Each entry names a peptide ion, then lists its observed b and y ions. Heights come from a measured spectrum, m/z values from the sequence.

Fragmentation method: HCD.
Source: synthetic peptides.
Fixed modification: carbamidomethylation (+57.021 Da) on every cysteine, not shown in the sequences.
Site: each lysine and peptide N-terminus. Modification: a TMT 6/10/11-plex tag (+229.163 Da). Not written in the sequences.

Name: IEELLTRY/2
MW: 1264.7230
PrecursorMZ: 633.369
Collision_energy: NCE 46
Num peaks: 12
182.0812 3 y1
338.1823 5 y2
343.2543 17 b1
439.2299 4 y3
472.2969 33 b2
542.8318 1 b7^2
601.3395 100 b3
665.3981 9 y5
714.4235 44 b4
794.4407 6 y6
827.5076 8 b5
923.4833 5 y7

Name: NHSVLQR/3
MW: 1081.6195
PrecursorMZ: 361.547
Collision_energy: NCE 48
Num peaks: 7
175.1190 60 y1
241.1397 11 b2^2
303.1775 14 y2
344.2131 100 b1
416.2616 17 y3
481.2720 9 b2
515.3300 6 y4

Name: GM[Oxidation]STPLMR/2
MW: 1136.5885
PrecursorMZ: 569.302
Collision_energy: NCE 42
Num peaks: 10
175.1190 100 y1
287.1917 13 b1
306.1594 8 y2
434.2271 4 b2
516.2963 37 y4
521.2591 4 b3
617.3439 32 y5
622.3068 12 b4
704.3760 24 y6
832.4436 4 b6